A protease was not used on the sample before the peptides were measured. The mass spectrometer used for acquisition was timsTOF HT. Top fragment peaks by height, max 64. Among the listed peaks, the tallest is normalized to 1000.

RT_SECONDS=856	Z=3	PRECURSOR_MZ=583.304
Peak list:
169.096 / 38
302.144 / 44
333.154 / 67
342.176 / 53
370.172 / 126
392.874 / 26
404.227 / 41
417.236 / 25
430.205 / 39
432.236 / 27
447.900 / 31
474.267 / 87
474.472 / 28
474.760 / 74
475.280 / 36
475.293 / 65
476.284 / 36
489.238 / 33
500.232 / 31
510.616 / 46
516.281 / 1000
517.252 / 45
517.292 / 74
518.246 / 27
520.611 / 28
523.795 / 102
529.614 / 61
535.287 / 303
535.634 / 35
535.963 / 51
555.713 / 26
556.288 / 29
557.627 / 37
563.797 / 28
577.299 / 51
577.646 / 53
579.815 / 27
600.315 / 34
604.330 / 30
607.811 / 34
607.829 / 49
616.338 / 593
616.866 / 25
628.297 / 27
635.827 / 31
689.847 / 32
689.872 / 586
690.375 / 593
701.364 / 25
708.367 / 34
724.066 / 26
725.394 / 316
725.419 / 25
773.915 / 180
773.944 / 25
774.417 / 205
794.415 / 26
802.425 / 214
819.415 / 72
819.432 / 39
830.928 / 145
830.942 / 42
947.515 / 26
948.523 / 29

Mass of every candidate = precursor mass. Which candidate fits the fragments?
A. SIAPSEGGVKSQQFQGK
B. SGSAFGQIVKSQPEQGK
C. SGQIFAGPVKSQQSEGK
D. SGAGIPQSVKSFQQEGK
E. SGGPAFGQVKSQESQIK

Selected: E, SGGPAFGQVKSQESQIK.

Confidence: 99%
What each peak is:
int PA	169.096
int FGQ	333.154
a5	342.176
b5	370.172
y8(2+)	474.267
y4	475.293
y14(3+)	516.281
y9(2+)	523.795
y15(3+)	535.287
prec-H2O(3+)	577.299
int PAFGQV	600.315
y5	604.330
y11-NH3(2+)	607.829
y11(2+)	616.338
b13-H2O(2+)	628.297
y12(2+)	689.872
y12(2+) 13C	690.375
y13(2+)	725.394
y14(2+)	773.915
y14(2+) 13C	774.417
y15(2+)	802.425
y7	819.415
y16(2+)	830.942
y8	947.515
y8 13C	948.523